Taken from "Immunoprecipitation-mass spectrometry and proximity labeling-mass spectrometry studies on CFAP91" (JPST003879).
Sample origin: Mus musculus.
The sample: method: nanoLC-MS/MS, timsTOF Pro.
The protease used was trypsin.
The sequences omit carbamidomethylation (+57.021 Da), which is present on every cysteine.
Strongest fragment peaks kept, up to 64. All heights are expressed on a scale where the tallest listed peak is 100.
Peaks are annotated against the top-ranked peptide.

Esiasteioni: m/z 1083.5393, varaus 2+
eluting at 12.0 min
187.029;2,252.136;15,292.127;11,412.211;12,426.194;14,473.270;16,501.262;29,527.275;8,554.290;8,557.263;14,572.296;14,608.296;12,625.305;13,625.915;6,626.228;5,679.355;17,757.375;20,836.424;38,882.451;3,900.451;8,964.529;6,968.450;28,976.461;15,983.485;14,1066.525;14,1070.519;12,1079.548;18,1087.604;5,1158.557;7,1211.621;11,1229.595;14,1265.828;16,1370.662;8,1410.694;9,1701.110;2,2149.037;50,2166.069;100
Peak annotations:
| m/z | ion |
|---|---|
| 836.424 | y8 |
| 1079.548 | y11 |
| 983.485 | y21++ |
| 501.262 | b5 |
| 572.296 | b6 |
| 757.375 | b8 |
| 1158.557 | b13 |
| 1229.595 | b14 |
| 625.305 | y13-H2O++ |
| 412.211 | b4-H2O |
| 554.290 | b6-H2O |
| 1070.519 | b12-NH3 |
| 1211.621 | b14-H2O |
| 473.270 | a5 |
| 2166.069 | p |
Leading candidate: TVQTAAANAASTAATSAAQNAFK
Conf.: 90%
PTMs: none | Formula: C90H148N28O34 | Precursor mass error: -3.3 ppm | Matched intensity: 55% | Bond coverage: 8 of 22 | Protein's organism: Mus musculus | Observed mass: 2165.064 Da